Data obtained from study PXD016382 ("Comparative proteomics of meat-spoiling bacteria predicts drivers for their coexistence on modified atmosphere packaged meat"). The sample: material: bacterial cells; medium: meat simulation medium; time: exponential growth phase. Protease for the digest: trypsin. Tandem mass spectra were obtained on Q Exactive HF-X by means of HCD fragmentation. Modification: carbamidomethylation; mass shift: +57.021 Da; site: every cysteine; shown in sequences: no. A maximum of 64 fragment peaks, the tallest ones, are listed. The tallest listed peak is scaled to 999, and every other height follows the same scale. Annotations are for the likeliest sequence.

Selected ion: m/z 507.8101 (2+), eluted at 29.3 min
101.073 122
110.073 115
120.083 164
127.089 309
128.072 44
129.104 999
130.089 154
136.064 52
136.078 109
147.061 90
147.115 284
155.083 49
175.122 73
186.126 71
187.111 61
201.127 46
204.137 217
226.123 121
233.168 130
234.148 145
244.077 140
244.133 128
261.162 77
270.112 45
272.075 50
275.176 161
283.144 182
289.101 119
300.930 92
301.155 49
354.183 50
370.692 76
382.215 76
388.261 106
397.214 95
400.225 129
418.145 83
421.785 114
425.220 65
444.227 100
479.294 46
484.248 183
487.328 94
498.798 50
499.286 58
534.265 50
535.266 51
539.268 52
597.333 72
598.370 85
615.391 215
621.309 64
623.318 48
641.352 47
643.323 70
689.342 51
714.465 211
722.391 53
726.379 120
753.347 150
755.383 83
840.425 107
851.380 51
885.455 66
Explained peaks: y1 at 147.12, y2 at 204.14, y3 at 275.18, y4 at 388.26, y5 at 487.33, y6 at 615.39, y7 at 714.47, y8^2+ at 421.79, y9^2+ at 479.29, b3 at 301.16, b4 at 400.23, y1-H2O at 129.10, y1-NH3 at 130.09, y2-H2O at 186.13, y2-NH3 at 187.11, y6-NH3 at 598.37, b3-H2O at 283.14, b4-H2O at 382.22, p-H2O^2+ at 498.80, Q immonium at 101.07
Leading candidate: GDKVQVLAGK (prob. 99%)
Modifications: none
Elemental formula: C44H79N13O14
Precursor error: +18.4 ppm
Explained intensity: 47%
Bonds covered: 9 of 9
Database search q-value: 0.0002
From protein: Large ribosomal subunit protein uL24 (rplX, A0A1D2JVC5)
Residues: 6-15
Taxon: Brochothrix thermosphacta
Neutral mass: 1013.606 Da
Stretches of unproven order: none